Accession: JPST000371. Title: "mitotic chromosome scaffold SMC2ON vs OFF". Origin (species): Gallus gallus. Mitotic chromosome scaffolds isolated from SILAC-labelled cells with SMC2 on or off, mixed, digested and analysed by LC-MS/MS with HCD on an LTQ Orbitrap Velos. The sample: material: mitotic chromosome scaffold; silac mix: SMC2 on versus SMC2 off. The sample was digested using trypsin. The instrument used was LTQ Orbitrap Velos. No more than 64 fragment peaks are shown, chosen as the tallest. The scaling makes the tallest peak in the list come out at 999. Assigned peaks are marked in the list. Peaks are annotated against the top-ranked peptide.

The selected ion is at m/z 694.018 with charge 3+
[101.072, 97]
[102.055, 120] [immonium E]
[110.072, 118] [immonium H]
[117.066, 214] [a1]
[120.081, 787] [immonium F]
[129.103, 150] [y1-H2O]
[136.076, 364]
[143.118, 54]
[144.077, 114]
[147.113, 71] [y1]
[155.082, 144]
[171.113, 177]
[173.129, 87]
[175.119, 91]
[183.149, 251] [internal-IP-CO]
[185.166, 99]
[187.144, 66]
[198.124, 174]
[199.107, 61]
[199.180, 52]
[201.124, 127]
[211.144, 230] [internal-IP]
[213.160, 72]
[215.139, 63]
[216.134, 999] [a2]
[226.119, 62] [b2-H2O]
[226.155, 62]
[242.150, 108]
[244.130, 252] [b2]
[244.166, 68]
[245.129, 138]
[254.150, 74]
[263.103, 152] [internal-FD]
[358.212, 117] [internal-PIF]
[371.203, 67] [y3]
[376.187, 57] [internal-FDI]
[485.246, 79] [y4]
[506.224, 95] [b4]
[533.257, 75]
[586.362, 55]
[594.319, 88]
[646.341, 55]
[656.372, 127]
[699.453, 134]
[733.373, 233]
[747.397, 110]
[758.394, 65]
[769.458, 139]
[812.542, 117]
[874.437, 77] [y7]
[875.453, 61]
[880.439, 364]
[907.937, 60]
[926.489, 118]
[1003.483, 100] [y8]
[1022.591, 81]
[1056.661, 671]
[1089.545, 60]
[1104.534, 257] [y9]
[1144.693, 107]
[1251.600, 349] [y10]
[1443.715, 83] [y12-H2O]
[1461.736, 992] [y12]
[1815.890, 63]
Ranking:
* (+57.02)-SVFDIPIFTEEFLNHSK	0.70